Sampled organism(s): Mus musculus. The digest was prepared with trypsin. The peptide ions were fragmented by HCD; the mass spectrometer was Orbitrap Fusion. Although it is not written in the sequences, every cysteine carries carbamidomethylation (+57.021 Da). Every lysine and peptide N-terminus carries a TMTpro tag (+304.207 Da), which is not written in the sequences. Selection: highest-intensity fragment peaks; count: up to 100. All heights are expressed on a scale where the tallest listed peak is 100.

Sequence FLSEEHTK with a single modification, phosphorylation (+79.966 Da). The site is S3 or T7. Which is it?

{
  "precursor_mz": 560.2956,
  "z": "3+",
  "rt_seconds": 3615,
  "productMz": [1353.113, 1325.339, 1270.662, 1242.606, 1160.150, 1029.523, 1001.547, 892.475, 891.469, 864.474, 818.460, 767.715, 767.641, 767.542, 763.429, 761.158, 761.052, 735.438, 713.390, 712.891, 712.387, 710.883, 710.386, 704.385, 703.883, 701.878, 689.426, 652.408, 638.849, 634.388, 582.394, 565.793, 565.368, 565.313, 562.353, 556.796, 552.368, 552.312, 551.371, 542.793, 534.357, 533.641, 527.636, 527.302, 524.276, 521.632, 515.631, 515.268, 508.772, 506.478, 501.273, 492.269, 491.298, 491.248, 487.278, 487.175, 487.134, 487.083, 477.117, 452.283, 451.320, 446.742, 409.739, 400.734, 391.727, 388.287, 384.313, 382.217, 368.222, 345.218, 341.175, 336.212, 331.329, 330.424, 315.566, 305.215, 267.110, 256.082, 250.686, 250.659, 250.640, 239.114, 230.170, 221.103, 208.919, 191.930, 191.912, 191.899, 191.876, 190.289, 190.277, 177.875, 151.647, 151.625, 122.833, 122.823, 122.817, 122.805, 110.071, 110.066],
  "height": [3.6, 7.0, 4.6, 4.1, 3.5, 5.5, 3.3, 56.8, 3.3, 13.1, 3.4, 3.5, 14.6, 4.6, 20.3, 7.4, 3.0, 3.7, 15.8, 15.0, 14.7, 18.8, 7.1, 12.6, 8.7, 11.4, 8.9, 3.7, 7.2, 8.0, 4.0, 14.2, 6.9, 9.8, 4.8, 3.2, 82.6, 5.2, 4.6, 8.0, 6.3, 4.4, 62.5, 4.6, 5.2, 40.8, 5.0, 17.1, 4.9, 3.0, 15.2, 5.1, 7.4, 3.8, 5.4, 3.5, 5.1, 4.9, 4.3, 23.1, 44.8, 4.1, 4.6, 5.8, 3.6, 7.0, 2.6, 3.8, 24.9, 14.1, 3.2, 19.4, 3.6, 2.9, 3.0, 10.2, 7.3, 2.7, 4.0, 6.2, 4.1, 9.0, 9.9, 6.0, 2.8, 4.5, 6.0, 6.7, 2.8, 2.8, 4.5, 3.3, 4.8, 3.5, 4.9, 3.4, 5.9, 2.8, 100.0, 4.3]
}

The evidence from y3²⁺ at 345.218, y2 at 552.368 and y3 at 689.426 fits S3 and not T7. Assigned site S3: FLS[+79.9663]EEHTK.

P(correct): 99%
Assigned peaks: 110.071 is immonium H, 552.368 is y2, 527.636 is precursor-H3PO4³⁺, 892.475 is b5-H3PO4, 451.320 is y1, 452.283 is b1, 763.429 is b4-H3PO4, 336.212 is y3-H2O²⁺, 515.268 is b6-H3PO4²⁺, 565.793 is b7-H3PO4²⁺, 345.218 is y3²⁺, 305.215 is intact tag, 565.313 is y7-H3PO4²⁺, 239.114 is internal-HT, 689.426 is y3, 634.388 is b3-H3PO4, 267.110 is internal-EH, 565.368 is b2, 534.357 is y2-H2O, 221.103 is internal-HT-H2O, 400.734 is y4-H2O²⁺, 508.772 is y6-H3PO4²⁺, 409.739 is y4²⁺